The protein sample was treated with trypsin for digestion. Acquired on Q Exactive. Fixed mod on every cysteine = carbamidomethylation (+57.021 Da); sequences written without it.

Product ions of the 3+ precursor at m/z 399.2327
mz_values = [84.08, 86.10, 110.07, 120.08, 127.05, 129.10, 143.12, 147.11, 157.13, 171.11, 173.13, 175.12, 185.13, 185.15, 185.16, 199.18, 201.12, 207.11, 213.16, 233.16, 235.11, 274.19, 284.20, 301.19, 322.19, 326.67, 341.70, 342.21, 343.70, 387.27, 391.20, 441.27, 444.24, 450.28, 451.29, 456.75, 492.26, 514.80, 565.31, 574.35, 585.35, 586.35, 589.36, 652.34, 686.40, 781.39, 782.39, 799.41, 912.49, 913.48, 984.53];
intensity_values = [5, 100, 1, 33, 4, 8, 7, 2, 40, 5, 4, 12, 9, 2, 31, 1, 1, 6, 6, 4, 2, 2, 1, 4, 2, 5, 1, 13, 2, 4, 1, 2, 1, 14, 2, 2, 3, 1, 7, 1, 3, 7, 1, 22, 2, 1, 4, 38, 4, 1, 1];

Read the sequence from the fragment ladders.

For the precursor at m/z 399.2327 in charge state 3+, the neutral mass is 1194.676 Da.

y series, C-terminal end first, starting from the mass of water plus a proton (19.018):
y1 175.12: +156.10 = R
y2 322.19: +147.07 = F
y3 450.28: +128.09 = K
y4 565.31: +115.03 = D
y5 652.34: +87.03 = S
y6 799.41: +147.07 = F
y7 912.49: +113.08 = L/I
From the end of the y ladder to the whole peptide (MH+): 283.19 = residues not identified by this step

b ladder (N-terminus first), start = proton (1.007):
b2 213.16: +212.15 = a gap, perhaps L/I + V
b3 284.20: +71.04 = A

Partial sequence: <212.15>ALFSDKFR. Each L may be isoleucine.

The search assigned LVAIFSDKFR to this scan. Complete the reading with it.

The gap of 212.15 is LV, calculated 212.152.
Calculated mass 1194.676 Da; observed 1194.676 Da.

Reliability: 0.99
Peaks accounted for: 86.10 = immonium L/I, 157.13 = int. AI-CO, 799.41 = y6, 120.08 = immonium F, 185.16 = a2, 652.34 = y5, 450.28 = y3, 175.12 = y1, 185.13 = int. AI, 143.12 = int. VA-CO, 565.31 = y4, 207.11 = int. FS-CO, 213.16 = b2, 84.08 = immonium K-NH3, 171.11 = int. VA, 326.67 = y5++, 912.49 = y7, 782.39 = y6-NH3, 492.26 = y8++, 235.11 = int. FS, 456.75 = y7++, 322.19 = y2, 781.39 = y6-H2O, 391.20 = y6-H2O++, 284.20 = b3